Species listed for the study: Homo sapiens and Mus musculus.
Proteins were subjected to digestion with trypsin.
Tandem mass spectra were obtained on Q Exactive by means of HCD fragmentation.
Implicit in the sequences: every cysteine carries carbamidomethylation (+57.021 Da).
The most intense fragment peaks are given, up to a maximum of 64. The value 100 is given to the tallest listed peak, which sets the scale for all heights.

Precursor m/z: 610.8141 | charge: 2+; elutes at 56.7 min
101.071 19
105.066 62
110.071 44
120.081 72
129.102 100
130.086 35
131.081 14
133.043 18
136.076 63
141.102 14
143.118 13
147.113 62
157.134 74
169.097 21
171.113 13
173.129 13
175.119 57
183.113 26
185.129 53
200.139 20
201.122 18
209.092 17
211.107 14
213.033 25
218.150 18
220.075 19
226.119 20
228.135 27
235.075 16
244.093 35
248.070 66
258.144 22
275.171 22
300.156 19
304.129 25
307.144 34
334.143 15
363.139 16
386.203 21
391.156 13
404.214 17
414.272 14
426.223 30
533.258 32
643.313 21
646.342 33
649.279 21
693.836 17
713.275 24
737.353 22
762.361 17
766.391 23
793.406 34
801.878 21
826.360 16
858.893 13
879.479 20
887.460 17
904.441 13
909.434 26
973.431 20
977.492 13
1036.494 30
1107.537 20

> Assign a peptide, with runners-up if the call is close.
LADQFLEEQK (confidence 0.99)

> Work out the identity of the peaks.
147.113 is y1; 275.171 is y2; 404.214 is y3; 533.258 is y4; 646.342 is y5; 793.406 is y6; 1036.494 is y8; 1107.537 is y9; 185.129 is b2; 300.156 is b3; 129.102 is y1-H2O; 130.086 is y1-NH3; 258.144 is y2-NH3; 386.203 is y3-H2O; 904.441 is y7-NH3; 157.134 is a2; 101.071 is Imm-Q; 120.081 is Imm-F

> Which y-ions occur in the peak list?
y1, y2, y3, y4, y5, y6, y8 and y9.

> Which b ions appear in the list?
b2 and b3.

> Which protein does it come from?
Protein GOLM2 (GOLM2, Q6P4E1, Homo sapiens), residues 183 to 192.

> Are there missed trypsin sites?
Zero missed sites.